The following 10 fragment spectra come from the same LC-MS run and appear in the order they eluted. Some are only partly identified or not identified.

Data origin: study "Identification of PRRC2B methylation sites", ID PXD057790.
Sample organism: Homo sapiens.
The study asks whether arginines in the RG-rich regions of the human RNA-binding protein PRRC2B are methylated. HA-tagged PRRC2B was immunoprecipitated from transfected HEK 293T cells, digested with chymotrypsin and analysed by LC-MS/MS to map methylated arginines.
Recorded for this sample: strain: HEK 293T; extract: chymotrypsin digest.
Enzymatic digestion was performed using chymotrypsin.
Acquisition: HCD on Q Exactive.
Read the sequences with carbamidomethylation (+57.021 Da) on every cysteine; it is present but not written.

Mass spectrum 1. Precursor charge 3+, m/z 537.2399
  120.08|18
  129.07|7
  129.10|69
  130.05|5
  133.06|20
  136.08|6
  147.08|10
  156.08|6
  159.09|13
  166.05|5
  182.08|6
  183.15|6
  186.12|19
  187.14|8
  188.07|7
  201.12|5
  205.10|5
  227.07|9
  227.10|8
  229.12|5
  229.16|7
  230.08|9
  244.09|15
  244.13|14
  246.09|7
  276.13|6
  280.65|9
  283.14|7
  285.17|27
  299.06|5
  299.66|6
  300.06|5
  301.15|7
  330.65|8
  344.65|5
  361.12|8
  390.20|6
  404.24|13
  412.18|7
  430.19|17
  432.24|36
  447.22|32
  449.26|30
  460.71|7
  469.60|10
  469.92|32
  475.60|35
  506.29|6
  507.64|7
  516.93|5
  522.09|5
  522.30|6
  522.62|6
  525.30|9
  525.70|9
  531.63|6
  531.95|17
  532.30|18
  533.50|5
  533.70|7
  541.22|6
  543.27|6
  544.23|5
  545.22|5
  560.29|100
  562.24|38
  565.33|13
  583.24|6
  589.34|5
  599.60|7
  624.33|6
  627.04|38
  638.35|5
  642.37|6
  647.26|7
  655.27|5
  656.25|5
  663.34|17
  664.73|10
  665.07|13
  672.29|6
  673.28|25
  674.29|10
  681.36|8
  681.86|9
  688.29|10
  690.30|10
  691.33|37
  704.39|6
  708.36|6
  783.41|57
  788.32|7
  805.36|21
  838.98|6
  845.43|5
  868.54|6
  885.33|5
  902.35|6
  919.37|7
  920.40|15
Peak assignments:
y1+	133.06
y3+	390.20
y4+	447.22
y5+	562.24
y6+	690.30
y8+	919.37
b2+	285.17
b3+	432.24
b4+	560.29
b4++	280.65
b5+	691.33
b7+	920.40
b7++	460.71
y2-H2O+	244.09
y4-NH3+	430.19
y5-H2O+	544.23
y5-NH3+	545.22
y6-H2O+	672.29
y6-NH3+	673.28
y8-NH3+	902.35
b4-NH3+	543.27
a3+	404.24
a4+	532.30
a5+	663.34
internal DGK	301.15
internal MND	361.12
immonium F	120.08
Possible sequences:
1) RQFQMNDQDGKEN (99%)
Precursor error: +1.7 ppm
From protein: Protein PRRC2B (PRRC2B, Q5JSZ5)

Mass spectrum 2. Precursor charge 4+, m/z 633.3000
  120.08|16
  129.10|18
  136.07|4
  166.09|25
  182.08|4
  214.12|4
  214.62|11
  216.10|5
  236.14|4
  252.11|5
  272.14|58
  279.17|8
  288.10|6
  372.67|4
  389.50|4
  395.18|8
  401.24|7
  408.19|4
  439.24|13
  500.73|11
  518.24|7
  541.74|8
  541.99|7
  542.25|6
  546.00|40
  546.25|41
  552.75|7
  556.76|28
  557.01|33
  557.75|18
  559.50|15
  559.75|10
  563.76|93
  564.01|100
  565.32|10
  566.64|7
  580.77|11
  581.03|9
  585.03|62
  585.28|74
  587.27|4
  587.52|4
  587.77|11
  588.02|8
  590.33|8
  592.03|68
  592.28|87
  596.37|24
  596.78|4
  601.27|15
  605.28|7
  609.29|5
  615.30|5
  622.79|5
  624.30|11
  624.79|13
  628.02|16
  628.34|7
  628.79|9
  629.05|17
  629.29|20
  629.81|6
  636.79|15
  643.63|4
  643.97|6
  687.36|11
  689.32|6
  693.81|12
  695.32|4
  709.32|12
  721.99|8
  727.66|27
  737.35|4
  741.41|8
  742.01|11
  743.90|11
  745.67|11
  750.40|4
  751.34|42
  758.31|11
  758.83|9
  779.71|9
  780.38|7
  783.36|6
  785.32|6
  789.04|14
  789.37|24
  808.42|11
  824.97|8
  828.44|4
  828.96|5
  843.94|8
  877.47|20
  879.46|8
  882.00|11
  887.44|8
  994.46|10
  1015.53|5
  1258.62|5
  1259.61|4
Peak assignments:
y1+	166.09
y2+	279.17
y7+	887.44
y8+	1015.53
y10+	1258.62
y10++	629.81
y18++	994.46
b3++	214.62
b4++	272.14
b6++	372.67
b7++	408.19
b9++	500.73
b10++	557.75
b11++	601.27
b12++	636.79
b13++	693.81
b18+++	689.32
b19+++	727.66
b20+++	751.34
b21+++	789.04
prec-H2O++++	628.79
prec-NH3++++	629.05
immonium F	120.08
prec-NH3++++ isotope	629.29
b21+++ isotope	789.37
Possible sequences:
1) RRDDNSAANNSANEKERHDAIF (99%)
Precursor error: +0.2 ppm
From protein: Eukaryotic translation initiation factor 4 gamma 2 (EIF4G2, P78344)

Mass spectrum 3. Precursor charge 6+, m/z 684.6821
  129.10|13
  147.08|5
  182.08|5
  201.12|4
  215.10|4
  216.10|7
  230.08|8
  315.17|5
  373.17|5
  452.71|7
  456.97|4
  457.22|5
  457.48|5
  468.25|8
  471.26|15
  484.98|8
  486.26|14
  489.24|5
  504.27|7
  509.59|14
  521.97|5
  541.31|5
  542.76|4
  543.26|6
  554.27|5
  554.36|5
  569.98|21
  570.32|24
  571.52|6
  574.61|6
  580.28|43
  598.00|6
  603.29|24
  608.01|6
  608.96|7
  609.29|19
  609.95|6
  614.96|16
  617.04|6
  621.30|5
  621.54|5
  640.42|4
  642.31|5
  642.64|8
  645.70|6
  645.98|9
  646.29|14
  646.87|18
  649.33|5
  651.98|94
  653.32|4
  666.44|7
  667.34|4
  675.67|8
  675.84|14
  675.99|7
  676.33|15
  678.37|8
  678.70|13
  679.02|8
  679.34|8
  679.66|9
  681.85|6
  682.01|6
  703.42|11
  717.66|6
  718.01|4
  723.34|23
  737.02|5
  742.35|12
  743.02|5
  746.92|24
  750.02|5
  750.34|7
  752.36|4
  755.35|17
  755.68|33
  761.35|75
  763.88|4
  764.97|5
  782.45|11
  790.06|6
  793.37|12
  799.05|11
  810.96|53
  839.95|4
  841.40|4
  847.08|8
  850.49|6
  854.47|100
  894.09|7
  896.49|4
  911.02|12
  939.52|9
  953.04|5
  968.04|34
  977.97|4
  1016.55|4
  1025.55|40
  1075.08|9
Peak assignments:
y11++	646.87
y12++	703.42
y13++	746.92
y14++	782.45
y14+++	521.97
y15++	810.96
y16++	854.47
y16+++	569.98
y17++	911.02
y18++	939.52
y19++	968.04
y19+++	645.70
y20++	1025.55
y21++	1075.08
b13+++	509.59
b15+++	580.28
b16+++	609.29
b17+++	651.98
b19+++	723.34
b20+++	742.35
b21+++	761.35
b22+++	799.05
internal LS	201.12
internal VD	215.10
internal SQ	216.10
internal DGG	230.08
internal SQV	315.17
y16+++ isotope	570.32
Possible sequences:
1) SERRERREGPGSEPDSQVDGGLSGASLGEKKELAKRSF at M+1 (50%)
2) SERRERREGPGSEPDSQ[Deamidated]VDGGLSGASLGEKKELAKRSF (40%)
From protein: Protein PRRC2B (PRRC2B, Q5JSZ5)

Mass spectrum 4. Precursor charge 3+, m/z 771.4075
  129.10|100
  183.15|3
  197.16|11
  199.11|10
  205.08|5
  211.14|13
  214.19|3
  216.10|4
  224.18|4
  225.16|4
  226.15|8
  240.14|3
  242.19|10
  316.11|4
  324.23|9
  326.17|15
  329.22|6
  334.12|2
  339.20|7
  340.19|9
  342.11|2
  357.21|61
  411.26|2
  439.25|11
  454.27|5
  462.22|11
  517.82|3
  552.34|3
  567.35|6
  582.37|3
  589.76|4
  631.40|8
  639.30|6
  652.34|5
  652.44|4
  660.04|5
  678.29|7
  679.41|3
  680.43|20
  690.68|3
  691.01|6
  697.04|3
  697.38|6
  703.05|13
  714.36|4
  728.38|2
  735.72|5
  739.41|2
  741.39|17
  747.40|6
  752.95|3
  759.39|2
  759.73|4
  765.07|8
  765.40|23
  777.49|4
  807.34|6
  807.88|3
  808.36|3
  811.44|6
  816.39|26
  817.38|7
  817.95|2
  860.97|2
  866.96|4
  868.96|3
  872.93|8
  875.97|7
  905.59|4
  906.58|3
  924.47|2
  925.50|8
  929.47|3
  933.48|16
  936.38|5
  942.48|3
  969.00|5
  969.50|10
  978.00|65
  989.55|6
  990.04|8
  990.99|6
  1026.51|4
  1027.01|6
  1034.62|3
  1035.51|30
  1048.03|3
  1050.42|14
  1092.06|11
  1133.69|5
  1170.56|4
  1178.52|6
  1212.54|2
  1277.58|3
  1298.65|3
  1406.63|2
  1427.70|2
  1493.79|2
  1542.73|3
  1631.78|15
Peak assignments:
y2+	205.08
y3+	334.12
y4+	462.22
y6+	678.29
y7+	807.34
y8+	936.38
y9+	1050.42
y10+	1178.52
y10++	589.76
y11+	1277.58
y11++	639.30
y12+	1406.63
y14+	1631.78
y14++	816.39
y15++	872.93
y16++	929.47
y17++	978.00
y17+++	652.34
y18++	1035.51
y18+++	690.68
y19++	1092.06
y19+++	728.38
b2+	242.19
b3+	357.21
b4+	454.27
b5+	567.35
b6+	680.43
b7+	777.49
b8+	905.59
b9+	1034.62
b9++	517.82
b10+	1133.69
b11++	631.40
b13++	752.95
b15++	860.97
b16++	925.50
b17++	989.55
y3-H2O+	316.11
y14-NH3++	807.88
y17-H2O++	969.00
y17-NH3++	969.50
y18-H2O++	1026.51
y18-NH3++	1027.01
b2-H2O+	224.18
b2-NH3+	225.16
b3-H2O+	339.20
b3-NH3+	340.19
b12-H2O++	679.41
a2+	214.19
a3+	329.22
a6+	652.44
prec-H2O+++	765.07
prec-NH3+++	765.40
internal PL-CO	183.15
internal PL	211.14
internal PK	226.15
internal PLL	324.23
internal IDP	326.17
internal IDPL	439.25
y18+++ isotope	691.01
Possible sequences:
1) KIDPLLPKEVKNEESEKEDA at M+1 (99%)
From protein: Large ribosomal subunit protein uL1m (MRPL1, Q9BYD6)

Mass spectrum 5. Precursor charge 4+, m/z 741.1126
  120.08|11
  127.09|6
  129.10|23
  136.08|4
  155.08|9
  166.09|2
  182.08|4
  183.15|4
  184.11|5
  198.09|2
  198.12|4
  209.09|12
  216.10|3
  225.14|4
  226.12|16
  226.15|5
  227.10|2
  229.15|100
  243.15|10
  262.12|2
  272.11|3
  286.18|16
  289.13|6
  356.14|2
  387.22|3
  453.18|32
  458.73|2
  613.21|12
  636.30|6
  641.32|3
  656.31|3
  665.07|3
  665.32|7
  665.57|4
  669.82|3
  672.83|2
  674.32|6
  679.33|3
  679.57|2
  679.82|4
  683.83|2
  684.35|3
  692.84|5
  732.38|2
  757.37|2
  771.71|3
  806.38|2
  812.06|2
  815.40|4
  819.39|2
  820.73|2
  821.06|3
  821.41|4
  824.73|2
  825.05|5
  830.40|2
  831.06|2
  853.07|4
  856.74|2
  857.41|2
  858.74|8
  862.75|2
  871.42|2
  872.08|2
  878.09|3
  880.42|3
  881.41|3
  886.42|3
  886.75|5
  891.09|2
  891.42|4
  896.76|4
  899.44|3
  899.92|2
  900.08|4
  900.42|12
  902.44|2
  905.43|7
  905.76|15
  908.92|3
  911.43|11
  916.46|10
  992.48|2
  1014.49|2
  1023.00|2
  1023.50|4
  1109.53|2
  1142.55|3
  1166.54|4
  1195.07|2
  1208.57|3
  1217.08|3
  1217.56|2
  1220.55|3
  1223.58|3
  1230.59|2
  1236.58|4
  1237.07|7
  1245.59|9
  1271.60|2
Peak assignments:
y2+	229.15
y3+	286.18
y4+	387.22
y17++	1023.00
b2+	243.15
b7+	815.40
b8+	916.46
b8++	458.73
b10+	1142.55
b11+	1271.60
b11++	636.30
b12++	692.84
b19+++	771.71
b20++	1230.59
b20+++	820.73
b21+++	858.74
b23+++	911.43
b2-H2O+	225.14
b2-NH3+	226.12
internal PEE	356.14
internal PKSEMT	674.32
immonium F	120.08
y17++ isotope	1023.50
Possible sequences:
1) NKPKSEMTPEELQKREEEEFNTGPL at M+1 (90%)
From protein: Small nuclear ribonucleoprotein Sm D2 (SNRPD2, P62316)

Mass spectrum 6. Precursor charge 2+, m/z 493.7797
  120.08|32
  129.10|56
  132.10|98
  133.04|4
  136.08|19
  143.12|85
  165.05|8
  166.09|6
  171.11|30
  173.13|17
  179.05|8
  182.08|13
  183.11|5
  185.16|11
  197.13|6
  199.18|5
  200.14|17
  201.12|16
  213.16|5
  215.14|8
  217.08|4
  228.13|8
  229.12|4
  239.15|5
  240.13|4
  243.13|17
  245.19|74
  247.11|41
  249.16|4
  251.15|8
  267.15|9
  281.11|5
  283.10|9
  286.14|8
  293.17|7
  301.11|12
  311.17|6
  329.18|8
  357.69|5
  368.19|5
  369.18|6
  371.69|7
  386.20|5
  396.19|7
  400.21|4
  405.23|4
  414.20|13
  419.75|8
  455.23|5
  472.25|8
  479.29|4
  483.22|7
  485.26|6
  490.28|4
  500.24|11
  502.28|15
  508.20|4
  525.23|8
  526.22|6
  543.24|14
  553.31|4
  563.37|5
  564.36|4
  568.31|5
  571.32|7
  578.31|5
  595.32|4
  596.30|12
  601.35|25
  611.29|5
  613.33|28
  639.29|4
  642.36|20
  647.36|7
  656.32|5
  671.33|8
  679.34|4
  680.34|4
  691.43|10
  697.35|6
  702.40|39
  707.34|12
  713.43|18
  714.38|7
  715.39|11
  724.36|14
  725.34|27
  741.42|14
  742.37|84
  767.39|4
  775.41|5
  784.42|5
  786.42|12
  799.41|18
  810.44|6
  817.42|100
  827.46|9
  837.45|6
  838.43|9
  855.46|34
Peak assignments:
y1+	132.10
y2+	245.19
b2+	200.14
b3+	329.18
b4+	386.20
b5+	500.24
b6+	613.33
b7+	742.37
b7++	371.69
b8+	855.46
b2-NH3+	183.11
b3-H2O+	311.17
b4-H2O+	368.19
b4-NH3+	369.18
b5-NH3+	483.22
b6-H2O+	595.32
b6-NH3+	596.30
b7-H2O+	724.36
b7-NH3+	725.34
b8-H2O+	837.45
b8-NH3+	838.43
a5+	472.25
a7+	714.38
a8+	827.46
internal EGN-H2O	283.10
internal EGN	301.11
internal EGNL	414.20
Possible sequences:
1) AKEGNLELL (98%)
Precursor error: +0.4 ppm
From protein: Small ribosomal subunit protein mS35 (MRPS35, P82673)

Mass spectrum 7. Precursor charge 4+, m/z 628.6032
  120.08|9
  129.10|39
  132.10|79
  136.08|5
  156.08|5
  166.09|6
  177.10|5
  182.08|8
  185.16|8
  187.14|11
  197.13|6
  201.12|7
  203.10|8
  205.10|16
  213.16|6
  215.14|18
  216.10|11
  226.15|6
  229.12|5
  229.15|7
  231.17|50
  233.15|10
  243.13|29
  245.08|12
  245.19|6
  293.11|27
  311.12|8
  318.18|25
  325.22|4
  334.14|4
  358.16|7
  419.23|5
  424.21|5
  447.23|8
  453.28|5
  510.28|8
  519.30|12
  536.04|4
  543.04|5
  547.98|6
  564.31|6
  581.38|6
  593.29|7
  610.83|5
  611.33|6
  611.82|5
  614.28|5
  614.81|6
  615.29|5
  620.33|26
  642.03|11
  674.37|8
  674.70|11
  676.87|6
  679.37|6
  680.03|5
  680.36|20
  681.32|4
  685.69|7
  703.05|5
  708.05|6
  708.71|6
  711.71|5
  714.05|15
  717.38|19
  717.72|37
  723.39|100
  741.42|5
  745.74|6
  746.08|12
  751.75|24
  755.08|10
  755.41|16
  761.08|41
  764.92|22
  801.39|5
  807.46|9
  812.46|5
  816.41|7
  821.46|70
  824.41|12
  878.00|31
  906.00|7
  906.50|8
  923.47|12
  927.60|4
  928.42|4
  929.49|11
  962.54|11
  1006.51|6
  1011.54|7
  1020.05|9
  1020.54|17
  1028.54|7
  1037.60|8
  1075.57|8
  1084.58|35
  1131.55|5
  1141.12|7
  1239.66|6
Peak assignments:
y1+	132.10
y2+	231.17
b2+	226.15
b3+	325.22
b4+	453.28
b5+	581.38
b9+	1037.60
b9++	519.30
b11+	1239.66
b11++	620.33
b12++	676.87
b16++	906.00
b17++	962.54
b17+++	642.03
b18++	1020.05
b19++	1084.58
b19+++	723.39
b20++	1141.12
b20+++	761.08
y2-H2O+	213.16
b11-NH3++	611.82
b18-NH3++	1011.54
b19-H2O++	1075.57
internal LED	358.16
b16++ isotope	906.50
Possible sequences:
1) KPVQKVLEDSDLKKSDIDEIVL (99%)
Precursor error: -0.3 ppm
From protein: Endoplasmic reticulum chaperone BiP (HSPA5, P11021)

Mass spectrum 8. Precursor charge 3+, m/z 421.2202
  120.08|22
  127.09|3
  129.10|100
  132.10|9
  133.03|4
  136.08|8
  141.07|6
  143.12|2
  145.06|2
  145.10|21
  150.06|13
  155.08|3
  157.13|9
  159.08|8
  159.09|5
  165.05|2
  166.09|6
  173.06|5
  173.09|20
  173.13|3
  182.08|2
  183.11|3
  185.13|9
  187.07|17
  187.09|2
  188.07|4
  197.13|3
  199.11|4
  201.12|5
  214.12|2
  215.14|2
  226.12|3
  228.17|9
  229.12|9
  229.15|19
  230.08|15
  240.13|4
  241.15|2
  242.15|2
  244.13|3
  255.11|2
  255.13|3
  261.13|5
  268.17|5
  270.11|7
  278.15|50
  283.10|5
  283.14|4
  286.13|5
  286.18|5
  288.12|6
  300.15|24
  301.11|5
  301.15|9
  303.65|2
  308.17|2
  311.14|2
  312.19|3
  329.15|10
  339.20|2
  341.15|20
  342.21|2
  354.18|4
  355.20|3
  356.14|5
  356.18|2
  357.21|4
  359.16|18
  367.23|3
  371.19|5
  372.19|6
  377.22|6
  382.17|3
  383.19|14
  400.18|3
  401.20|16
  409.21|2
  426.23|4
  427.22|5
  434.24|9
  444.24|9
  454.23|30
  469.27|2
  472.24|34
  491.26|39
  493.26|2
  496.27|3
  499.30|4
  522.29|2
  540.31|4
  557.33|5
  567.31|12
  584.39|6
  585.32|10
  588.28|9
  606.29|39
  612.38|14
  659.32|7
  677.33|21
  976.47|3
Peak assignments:
y1+	150.06
y2+	278.15
y3+	377.22
y4+	434.24
y5+	491.26
y6+	606.29
y6++	303.65
y7+	677.33
y10+	976.47
b2+	173.09
b3+	286.18
b4+	401.20
b5+	472.24
b6+	585.32
y2-NH3+	261.13
y6-H2O+	588.28
y7-H2O+	659.32
b2-H2O+	155.08
b3-H2O+	268.17
b4-H2O+	383.19
b5-H2O+	454.23
b6-H2O+	567.31
a2+	145.10
a5+	444.24
a6+	557.33
internal DG-CO	145.06
internal AL-CO	157.13
internal DA-CO	159.08
internal DG	173.06
internal AL	185.13
internal DA	187.07
internal LD-CO	201.12
internal GGV	214.12
internal VK	228.17
internal LD	229.12
internal DGG	230.08
internal ALD	300.15
internal ADGG	301.11
internal DGGV	329.15
internal GGVK	342.21
internal ALDA	371.19
Possible sequences:
1) TALDALADGGVKM (99%)
Precursor error: +0.3 ppm
From protein: Pyrroline-5-carboxylate reductase 1, mitochondrial (PYCR1, P32322)

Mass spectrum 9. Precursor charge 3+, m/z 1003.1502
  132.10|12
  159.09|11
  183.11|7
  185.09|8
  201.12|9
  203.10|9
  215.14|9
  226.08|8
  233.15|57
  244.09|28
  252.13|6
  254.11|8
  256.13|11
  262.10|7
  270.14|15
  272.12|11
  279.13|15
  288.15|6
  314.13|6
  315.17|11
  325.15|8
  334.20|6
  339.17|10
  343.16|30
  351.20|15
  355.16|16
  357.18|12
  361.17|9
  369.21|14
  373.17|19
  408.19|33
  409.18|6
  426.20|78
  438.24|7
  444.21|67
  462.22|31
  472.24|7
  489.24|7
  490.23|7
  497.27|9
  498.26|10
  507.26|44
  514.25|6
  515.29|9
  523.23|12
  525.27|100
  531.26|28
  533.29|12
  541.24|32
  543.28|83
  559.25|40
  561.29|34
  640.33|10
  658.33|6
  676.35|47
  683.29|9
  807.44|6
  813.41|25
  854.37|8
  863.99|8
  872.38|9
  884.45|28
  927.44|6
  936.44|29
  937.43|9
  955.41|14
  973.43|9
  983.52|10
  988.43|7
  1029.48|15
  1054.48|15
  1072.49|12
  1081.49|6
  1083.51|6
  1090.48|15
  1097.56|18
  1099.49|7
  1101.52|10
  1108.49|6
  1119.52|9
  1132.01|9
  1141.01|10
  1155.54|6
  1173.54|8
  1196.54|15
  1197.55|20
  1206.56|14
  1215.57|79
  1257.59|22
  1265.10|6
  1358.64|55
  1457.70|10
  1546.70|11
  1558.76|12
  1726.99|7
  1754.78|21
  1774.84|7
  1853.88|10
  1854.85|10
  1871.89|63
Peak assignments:
y1+	132.10
b3+	262.10
b4+	361.17
b5+	462.22
b6+	561.29
b7+	658.33
b11+	1119.52
b12+	1206.56
y3-H2O+	315.17
y18-NH3+	1871.89
y18-NH3++	936.44
y19-NH3++	1029.48
y23-NH3++	1215.57
b3-H2O+	244.09
b4-H2O+	343.16
b5-H2O+	444.21
b6-H2O+	543.28
b7-H2O+	640.33
b11-H2O+	1101.52
b25-H2O++	1265.10
a6+	533.29
internal PAT-H2O	252.13
internal PSS-H2O	254.11
internal PAT	270.14
internal PSS	272.12
internal SVT	288.15
internal PSST	373.17
internal PSSTW	559.25
immonium W	159.09
Possible sequences:
1) SSSVTVPSSTWSSQ[Deamidated]TVTCSVAHPATKSNL (45%)
2) SSSVTVPSSTWSSQTVTCSVAHPATKSN[Deamidated]L (30%)
3) SSSVTVPSSTWSSQTVTCSVAHPATKSNL at M+1 (15%)

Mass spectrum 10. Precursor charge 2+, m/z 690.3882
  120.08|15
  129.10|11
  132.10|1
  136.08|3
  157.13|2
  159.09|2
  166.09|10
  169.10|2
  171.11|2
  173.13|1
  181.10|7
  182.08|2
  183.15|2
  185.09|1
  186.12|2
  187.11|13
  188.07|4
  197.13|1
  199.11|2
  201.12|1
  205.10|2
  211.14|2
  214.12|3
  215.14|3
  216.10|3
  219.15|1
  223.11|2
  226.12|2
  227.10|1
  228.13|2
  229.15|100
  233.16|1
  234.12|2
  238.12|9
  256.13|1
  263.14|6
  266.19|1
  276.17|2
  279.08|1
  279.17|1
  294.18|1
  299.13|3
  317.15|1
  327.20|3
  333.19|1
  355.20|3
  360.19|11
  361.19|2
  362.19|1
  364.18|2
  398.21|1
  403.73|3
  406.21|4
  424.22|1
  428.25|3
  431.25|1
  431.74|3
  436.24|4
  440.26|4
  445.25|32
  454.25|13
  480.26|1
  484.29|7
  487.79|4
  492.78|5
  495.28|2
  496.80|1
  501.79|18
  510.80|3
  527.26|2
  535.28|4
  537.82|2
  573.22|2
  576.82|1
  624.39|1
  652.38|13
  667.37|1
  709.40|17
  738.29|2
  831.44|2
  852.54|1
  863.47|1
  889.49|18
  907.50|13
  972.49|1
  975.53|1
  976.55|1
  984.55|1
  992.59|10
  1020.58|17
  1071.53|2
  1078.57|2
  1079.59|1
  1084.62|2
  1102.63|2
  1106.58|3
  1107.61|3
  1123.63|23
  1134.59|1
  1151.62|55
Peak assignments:
y1+	132.10
y2+	229.15
y3+	360.19
b4+	484.29
b6+	652.38
b7+	709.40
b7++	355.20
b8++	403.73
b9+	907.50
b9++	454.25
b10+	1020.58
b10++	510.80
b11+	1151.62
y2-H2O+	211.14
b9-H2O+	889.49
b9-H2O++	445.25
b10-H2O++	501.79
b11-NH3+	1134.59
a10+	992.59
a11+	1123.63
internal PA	169.10
internal TP-CO	171.11
internal TP-H2O	181.10
internal TI-H2O	197.13
internal TP	199.11
internal TI	215.14
internal PAG	226.12
internal GPT-H2O	238.12
internal GPT	256.13
internal PTPAG	424.22
Possible sequences:
1) R[Dimethyl]TPTPAGPTIMPL (85%)
Precursor error: -1.7 ppm
From protein: KH domain-containing RNA-binding protein QKI (QKI, Q96PU8)